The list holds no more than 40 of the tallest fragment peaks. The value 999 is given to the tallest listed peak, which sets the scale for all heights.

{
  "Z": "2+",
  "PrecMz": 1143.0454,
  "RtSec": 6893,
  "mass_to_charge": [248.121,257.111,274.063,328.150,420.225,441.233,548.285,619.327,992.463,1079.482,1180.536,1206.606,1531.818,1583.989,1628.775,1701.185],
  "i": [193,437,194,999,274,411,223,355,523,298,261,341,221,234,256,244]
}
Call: (+27.99)-DLALSEGDIHTLGC(+57.02)GVAQC(+57.02)LK
Reliability: high
Molecular formula: C95H157N27O34S2
Error: -2.9 ppm
Bond coverage: 10 of 20
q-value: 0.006
Source protein: Integrin alpha-V (ITGAV, P06756)
Organism: Homo sapiens
Peaks accounted for: 257.111 is b2, 328.150 is b3, 420.225 is y3, 441.233 is b4, 548.285 is y4, 619.327 is y5, 992.463 is y9, 1079.482 is b10, 1180.536 is b11, 1206.606 is y11, 1628.775 is y15

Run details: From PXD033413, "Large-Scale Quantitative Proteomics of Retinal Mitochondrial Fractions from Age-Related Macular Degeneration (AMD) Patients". The sample was prepared from Homo sapiens. Conditions of this sample: material: retinal pigment epithelium, organelle-enriched fraction; clinical group: early AMD (Minnesota Grading System stage 2). Digest: trypsin. For these measurements the instrument was Orbitrap Fusion Lumos.